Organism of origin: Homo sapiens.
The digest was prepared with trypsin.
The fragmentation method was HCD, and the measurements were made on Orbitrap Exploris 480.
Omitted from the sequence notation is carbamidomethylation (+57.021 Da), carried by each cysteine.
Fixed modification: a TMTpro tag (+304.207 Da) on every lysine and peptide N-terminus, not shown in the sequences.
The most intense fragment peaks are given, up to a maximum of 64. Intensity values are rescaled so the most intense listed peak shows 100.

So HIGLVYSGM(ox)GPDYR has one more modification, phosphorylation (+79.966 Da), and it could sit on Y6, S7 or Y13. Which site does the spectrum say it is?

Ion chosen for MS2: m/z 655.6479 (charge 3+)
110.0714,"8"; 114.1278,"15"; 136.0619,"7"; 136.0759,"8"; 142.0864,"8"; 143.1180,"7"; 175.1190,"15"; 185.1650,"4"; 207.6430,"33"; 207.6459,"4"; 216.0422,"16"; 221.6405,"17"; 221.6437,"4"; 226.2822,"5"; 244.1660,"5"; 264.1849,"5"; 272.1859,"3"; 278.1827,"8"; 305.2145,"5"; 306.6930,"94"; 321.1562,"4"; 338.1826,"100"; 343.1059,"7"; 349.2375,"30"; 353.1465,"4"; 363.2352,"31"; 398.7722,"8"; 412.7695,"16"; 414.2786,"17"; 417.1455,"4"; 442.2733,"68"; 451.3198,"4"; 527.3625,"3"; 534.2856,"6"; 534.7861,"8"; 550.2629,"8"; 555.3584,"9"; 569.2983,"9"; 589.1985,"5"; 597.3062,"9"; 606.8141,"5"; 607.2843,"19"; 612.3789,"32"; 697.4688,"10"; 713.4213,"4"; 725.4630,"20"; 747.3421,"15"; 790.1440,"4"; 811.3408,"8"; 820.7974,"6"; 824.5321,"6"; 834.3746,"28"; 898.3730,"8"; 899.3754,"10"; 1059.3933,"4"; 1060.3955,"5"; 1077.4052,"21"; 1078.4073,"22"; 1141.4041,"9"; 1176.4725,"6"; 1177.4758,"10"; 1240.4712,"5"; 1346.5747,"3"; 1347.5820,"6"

Putting the modification on Y6 matches b6++ at 534.2856 and y8 at 898.3730; putting it on S7 does not. Take y2 at 338.1826, y4 at 550.2629 and y5 at 607.2843: this evidence fits Y6 and not Y13. Site assignment: Y6 (HIGLVY(ph)SGM(ox)GPDYR).

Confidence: almost certain, 99%
Matched peaks: imm. H 110.07, imm. Y 136.08, y1 175.12, imm. Y(ph) 216.04, b1++ 221.64, b2++ 278.18, cleaved tag 305.21, b3++ 306.69, y2-NH3 321.16, y2 338.18, int. VY(ph) 343.11, b4++ 363.24, b5++ 412.77, a1 414.28, int. M(ox)GPD 417.15, b1 442.27, a2 527.36, b6++ 534.29, b6++ iso1 534.79, y4 550.26, b2 555.36, b8-H2O++ 597.31, y5 607.28, b3 612.38, a4 697.47, b4 725.46, y7-CH4SO 747.34, y7 811.34, b5 824.53, y8-CH4SO 834.37, y8 898.37, y9-CH4SO 1077.41, y9-CH4SO iso1 1078.41, y9 1141.40, y10-CH4SO 1176.47, y10 1240.47, y12-CH4SO 1346.57, y12-CH4SO iso1 1347.58